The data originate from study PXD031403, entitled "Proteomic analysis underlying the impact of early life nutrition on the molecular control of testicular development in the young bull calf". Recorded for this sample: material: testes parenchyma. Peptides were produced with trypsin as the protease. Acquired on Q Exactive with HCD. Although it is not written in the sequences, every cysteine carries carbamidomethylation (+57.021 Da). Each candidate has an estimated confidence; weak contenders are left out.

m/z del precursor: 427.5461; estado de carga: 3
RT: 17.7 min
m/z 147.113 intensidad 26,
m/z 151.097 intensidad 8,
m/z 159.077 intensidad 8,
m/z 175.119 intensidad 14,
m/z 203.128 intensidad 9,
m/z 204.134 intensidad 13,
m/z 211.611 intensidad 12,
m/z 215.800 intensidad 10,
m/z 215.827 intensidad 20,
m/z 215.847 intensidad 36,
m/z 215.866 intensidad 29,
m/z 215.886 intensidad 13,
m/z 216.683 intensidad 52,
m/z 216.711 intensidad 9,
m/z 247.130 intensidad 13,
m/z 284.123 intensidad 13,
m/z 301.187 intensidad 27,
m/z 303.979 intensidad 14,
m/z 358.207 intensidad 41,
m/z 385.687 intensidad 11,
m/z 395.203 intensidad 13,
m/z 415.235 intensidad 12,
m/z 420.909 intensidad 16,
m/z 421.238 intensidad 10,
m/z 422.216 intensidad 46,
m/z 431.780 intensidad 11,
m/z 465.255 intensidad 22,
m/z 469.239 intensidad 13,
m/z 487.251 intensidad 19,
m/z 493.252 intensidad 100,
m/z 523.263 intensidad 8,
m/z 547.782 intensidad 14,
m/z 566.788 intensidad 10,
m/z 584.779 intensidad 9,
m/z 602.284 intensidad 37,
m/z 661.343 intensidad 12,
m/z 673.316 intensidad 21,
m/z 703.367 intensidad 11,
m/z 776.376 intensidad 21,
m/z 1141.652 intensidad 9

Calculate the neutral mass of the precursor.
The value is 1279.616 Da, the product of (m/z − 1.00728) and 3.

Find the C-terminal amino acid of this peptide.
Lysine (K).

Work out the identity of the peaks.
- b5-H2O, 493.25
- b4-H2O, 422.22
- y4, 358.21
- y6, 602.28
- y3, 301.19
- y1, 147.11
- y7, 673.32
- y5, 487.25
- y11++, 547.78
- b5-H2O++, 247.13
- y5-H2O, 469.24
- y2, 204.13
- b3, 284.12
- b7-H2O, 661.34
- b4-H2O++, 211.61
- y8++, 385.69
- a2, 159.08
- y3++, 151.10

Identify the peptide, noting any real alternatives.
- EGPRAPADEGPGK - 0.99